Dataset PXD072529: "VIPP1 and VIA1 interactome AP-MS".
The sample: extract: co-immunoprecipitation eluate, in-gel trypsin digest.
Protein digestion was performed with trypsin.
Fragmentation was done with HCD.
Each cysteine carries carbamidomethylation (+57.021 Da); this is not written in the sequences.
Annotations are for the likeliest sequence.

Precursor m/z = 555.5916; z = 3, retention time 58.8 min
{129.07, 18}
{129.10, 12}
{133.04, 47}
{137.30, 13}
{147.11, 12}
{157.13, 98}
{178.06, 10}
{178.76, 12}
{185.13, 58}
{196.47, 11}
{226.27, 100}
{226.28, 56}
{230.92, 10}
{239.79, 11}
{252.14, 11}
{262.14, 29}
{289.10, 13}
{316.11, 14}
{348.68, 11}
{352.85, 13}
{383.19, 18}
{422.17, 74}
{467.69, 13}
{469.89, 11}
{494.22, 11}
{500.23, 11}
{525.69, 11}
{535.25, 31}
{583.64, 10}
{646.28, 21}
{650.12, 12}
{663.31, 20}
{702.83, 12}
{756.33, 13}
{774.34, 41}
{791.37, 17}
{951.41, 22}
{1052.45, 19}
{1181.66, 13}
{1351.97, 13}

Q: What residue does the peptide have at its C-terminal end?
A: It is lysine (K).

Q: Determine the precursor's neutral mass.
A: 1663.753 Da [(m/z − 1.00728) × 3].

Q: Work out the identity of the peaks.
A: 147.11 = y1, 262.14 = y2, 422.17 = y3, 535.25 = y4, 663.31 = y5, 791.37 = y6, 951.41 = y7, 1052.45 = y8, 185.13 = b2, 500.23 = b5, 129.10 = y1-H2O, 646.28 = y5-NH3, 774.34 = y6-NH3, 467.69 = y7-NH3(2+), 157.13 = a2, 289.10 = internal CQ, 316.11 = internal EEG, 133.04 = Imm-C(cam)

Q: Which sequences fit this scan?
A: ALEEGLTCQQICDK, 0.99

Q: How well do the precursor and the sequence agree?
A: m/z calculated: 555.5921. Resulting error: -1.0 ppm.